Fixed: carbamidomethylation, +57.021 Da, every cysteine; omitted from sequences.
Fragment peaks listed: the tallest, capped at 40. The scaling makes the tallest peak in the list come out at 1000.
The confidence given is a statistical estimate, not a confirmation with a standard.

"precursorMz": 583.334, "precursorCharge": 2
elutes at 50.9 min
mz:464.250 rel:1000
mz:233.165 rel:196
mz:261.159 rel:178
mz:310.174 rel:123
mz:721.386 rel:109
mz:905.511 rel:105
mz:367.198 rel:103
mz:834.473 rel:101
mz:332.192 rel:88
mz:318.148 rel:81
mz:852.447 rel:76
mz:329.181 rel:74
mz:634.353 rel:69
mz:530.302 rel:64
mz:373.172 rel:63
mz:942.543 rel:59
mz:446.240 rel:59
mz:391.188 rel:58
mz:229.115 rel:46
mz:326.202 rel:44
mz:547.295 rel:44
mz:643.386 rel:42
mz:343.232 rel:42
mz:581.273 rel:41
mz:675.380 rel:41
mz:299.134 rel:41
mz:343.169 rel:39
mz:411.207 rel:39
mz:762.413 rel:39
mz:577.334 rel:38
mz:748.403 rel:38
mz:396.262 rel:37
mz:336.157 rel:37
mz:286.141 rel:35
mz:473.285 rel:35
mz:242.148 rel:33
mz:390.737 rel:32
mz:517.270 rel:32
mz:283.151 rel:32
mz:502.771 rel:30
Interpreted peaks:
mz,ion
233.165,a2
261.159,b2
310.174,y2
329.181,int(ALSG)
332.192,b3
367.198,y3
446.240,y4-H2O
464.250,y4
577.334,y5
634.353,y6
721.386,y7
834.473,y8
905.511,y9
What it could be:
1) FLALSGIPGYK (almost certain)
PTMs: none
Elemental formula: C57H88N12O14
Share of listed intensity explained: 65%
Cleavages seen: 8 of 10
Measured neutral mass: 1164.653 Da
Order taken from the database: F1-L2, Y10-K11

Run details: In terms of species, the sample is from Arabidopsis thaliana. Sample conditions: extract: IgG bead affinity purification, in-gel tryptic digest. The digest was prepared with trypsin. Acquisition instrument: maXis.